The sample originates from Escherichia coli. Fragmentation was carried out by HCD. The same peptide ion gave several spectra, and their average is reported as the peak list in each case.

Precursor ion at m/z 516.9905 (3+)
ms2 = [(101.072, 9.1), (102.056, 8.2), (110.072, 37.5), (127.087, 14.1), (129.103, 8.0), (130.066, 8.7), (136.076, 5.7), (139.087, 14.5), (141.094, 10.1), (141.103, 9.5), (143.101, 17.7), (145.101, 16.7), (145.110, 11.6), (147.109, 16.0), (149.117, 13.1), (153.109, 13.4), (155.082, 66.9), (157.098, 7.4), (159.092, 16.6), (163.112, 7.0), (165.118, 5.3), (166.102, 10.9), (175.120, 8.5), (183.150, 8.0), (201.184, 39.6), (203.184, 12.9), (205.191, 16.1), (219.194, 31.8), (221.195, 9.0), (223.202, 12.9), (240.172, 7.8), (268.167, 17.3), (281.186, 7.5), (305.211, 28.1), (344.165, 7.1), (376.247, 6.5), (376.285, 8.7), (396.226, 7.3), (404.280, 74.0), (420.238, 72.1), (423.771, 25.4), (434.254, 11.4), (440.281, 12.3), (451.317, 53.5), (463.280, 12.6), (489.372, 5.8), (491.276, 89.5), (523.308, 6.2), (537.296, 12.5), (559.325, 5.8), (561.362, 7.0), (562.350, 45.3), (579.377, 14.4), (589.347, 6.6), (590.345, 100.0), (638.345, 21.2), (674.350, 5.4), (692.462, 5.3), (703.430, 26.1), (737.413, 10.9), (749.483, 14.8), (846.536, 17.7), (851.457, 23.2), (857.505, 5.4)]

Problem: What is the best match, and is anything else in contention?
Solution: [+304.2054]-DAVIPGLQK[+304.2054] [very strong]

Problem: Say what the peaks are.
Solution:
- immonium Q, 101.072
- internal IPG, 268.167
- whole tag, 305.211
- internal PGLQ, 396.226
- b1, 420.238
- y5 2+, 423.771
- y1, 451.317
- a2, 463.280
- b2, 491.276
- y2-H2O, 561.362
- a3, 562.350
- y2, 579.377
- b3, 590.345
- y3, 692.462
- b4, 703.430
- y4, 749.483
- y5, 846.536
- b6, 857.505

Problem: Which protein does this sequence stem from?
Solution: Protein YihD (yihD, P0ADP9), residues 62 to 70.